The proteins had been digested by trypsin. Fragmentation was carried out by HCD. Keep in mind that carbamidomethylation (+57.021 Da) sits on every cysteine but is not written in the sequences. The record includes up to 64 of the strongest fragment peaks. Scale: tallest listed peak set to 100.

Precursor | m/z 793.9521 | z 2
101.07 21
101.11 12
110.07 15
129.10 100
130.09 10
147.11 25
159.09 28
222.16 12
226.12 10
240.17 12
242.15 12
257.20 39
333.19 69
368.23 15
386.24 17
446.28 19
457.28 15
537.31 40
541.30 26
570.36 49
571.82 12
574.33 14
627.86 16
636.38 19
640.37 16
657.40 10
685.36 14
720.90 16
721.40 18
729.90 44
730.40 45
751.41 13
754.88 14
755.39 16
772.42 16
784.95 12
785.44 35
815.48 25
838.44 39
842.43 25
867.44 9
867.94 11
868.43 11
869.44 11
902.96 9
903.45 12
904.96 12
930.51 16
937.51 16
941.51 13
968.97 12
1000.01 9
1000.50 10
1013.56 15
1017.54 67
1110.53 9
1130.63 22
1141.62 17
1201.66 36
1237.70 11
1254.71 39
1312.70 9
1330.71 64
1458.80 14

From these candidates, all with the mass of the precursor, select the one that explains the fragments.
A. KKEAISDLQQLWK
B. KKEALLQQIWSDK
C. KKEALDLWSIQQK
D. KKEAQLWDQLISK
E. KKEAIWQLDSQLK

A (KKEAISDLQQLWK).

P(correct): 99%
Peak identities: 101.07 = immonium Q, 101.11 = a1, 129.10 = y1-H2O, 130.09 = y1-NH3, 147.11 = y1, 159.09 = immonium W, 240.17 = b2-NH3, 242.15 = LQ internal, 257.20 = b2, 333.19 = y2, 368.23 = b3-H2O, 386.24 = b3, 446.28 = y3, 457.28 = b4, 570.36 = b5, 574.33 = y4, 627.86 = b11^2, 640.37 = b6-NH3, 657.40 = b6, 720.90 = b12^2, 721.40 = b12^2+i, 729.90 = y12^2, 730.40 = y12^2+i, 755.39 = b7-NH3, 772.42 = b7, 784.95 = precursor-H2O^2, 785.44 = precursor-NH3^2, 815.48 = y6, 930.51 = y7, 1013.56 = b9, 1017.54 = y8, 1130.63 = y9, 1141.62 = b10, 1201.66 = y10, 1237.70 = b11-NH3, 1254.71 = b11, 1312.70 = y11-H2O, 1330.71 = y11, 1458.80 = y12